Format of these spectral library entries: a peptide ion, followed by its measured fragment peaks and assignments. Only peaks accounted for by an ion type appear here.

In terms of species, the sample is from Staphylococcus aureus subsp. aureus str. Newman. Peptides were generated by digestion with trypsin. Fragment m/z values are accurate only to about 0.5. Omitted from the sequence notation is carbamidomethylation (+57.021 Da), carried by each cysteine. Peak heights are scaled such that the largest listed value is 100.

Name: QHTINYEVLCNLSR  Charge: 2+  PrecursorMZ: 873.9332
350.29 [3](b3-NH3) 463.34 [3](b4-NH3) 489.44 [5](y4) 576.37 [2](b5-H2O) 577.44 [8](b5-NH3)
649.44 [15](y5) 762.51 [23](y6) 861.52 [21](y7) 864.96 [100](prec-H2O²⁺) 968.67 [17](b8-NH3)
990.57 [21](y8) 1081.59 [11](b9-NH3) 1098.68 [4](b9) 1153.74 [19](y9) 1241.79 [4](b10-NH3)
1250.78 [3](y10-NH3) 1258.71 [3](b10) 1267.74 [32](y10) 1355.73 [3](b11-NH3) 1380.92 [13](y11)
1468.84 [7](b12-NH3) 1481.89 [19](y12)
ID confidence: 0.99

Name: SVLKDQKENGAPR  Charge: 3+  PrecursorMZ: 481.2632
159.12 [10](a2) 187.16 [9](b2) 255.20 [2](y2-NH3) 300.21 [3](b3) 313.26 [3](y6-H2O²⁺)
327.35 [6](b6-H2O²⁺) 400.26 [9](y4) 413.64 [9](y11-H2O³⁺ or y11-NH3³⁺) 419.39 [47](y11³⁺) 450.22 [20](y8²⁺)
455.98 [14](b8-H2O²⁺) 507.94 [25](y9²⁺) 514.39 [17](y5) 543.38 [21](b5) 544.46 [4](b5 isotope)
571.84 [32](y10²⁺) 628.60 [100](y11²⁺) 643.49 [11](y6 or a6) 671.47 [5](b6) 799.58 [6](b7)
800.57 [2](b7 isotope)
ID confidence: 0.99

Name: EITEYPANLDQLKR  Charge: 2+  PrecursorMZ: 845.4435
326.17 [2](b3-H2O) 416.39 [2](y3) 455.19 [6](b4-H2O) 456.24 [1](b4-H2O isotope) 473.28 [3](b4)
527.91 [11](y9²⁺) 544.38 [12](y4) 545.32 [1](y4 isotope) 608.33 [3](a5) 609.48 [15](y10²⁺)
636.34 [3](b5) 659.47 [7](y5) 664.97 [3](y11-H2O²⁺) 674.04 [7](y11²⁺) 724.51 [27](y12²⁺)
772.64 [5](y6) 781.03 [6](y13²⁺) 836.50 [27](prec-H2O²⁺) 886.59 [4](y7) 957.70 [5](y8)
958.62 [3](y8 isotope) 1013.56 [3](b9-H2O) 1031.47 [2](b9) 1037.74 [9](y9-NH3) 1038.67 [2](y9-NH3 isotope)
1054.70 [100](y9) 1055.68 [17](y9 isotope) 1217.77 [16](y10) 1218.82 [2](y10 isotope) 1346.91 [4](y11)
1369.74 [2](b12-H2O) 1447.86 [3](y12)
ID confidence: 0.99